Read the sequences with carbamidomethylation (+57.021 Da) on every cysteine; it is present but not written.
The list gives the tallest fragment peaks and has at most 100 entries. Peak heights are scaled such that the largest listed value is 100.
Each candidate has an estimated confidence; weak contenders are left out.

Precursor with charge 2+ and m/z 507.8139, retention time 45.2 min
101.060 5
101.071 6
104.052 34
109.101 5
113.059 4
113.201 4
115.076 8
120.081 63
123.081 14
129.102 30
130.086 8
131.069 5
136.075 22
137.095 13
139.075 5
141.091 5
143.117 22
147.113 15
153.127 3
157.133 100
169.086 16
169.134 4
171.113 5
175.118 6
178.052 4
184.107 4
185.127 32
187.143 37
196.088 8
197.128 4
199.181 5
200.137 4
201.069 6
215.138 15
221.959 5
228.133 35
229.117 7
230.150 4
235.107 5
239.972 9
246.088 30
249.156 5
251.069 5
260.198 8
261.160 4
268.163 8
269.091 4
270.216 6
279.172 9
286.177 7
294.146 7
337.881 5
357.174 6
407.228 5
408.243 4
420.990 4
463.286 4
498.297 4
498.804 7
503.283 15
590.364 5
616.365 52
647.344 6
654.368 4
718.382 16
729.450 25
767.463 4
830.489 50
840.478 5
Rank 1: ALTILNELK
Estimated probability: 99%
Other candidates: none
Molecular formula: C46H83N11O14
Matched intensity: 41%
Cleavages seen: 6 of 8
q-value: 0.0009
Protein: Putative adenine deaminase YerA (yerA, O34909)
Species: Bacillus subtilis
Fragment ions: 129.102 (y1-H2O+); 130.086 (y1-NH3+); 147.113 (y1+); 157.133 (a2+); 185.127 (b2+); 260.198 (y2+); 268.163 (b3-H2O+); 286.177 (b3+); 357.174 (internal LNE); 463.286 (y8-H2O++); 498.804 (p-H2O++); 503.283 (y4+); 616.365 (y5+); 729.450 (y6+); 830.489 (y7+)

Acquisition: This sample is of Bacillus subtilis origin. Conditions of this sample: strain: NCIB3610. Proteolytic enzyme: trypsin. MS used: Q Exactive.